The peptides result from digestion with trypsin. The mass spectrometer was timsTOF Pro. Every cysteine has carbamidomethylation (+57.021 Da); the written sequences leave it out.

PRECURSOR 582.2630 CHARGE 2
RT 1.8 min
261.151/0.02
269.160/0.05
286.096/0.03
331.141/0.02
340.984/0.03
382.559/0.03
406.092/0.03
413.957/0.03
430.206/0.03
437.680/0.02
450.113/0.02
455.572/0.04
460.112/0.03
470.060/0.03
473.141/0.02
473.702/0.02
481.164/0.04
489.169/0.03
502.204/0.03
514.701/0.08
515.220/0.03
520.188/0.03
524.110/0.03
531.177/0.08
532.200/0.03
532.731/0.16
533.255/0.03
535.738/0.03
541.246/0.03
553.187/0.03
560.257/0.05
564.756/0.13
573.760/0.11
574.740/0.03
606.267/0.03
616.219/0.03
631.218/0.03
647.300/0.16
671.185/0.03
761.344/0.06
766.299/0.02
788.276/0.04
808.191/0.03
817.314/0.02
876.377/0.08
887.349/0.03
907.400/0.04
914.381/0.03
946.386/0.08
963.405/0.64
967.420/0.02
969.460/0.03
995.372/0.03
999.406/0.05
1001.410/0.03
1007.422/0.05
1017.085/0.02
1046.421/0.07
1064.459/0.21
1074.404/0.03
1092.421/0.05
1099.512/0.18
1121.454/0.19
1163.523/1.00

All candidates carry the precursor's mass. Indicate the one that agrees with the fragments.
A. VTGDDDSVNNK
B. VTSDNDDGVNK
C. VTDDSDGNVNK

Choose B, VTSDNDDGVNK.

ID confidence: 0.99
Fragment annotation:
mz,ion
261.15,y2
532.73,y10 2+
573.76,prec-NH3 2+
647.30,y6
761.34,y7
876.38,y8
946.39,y9-NH3
963.41,y9
999.41,b10-H2O
1064.46,y10
1163.52,prec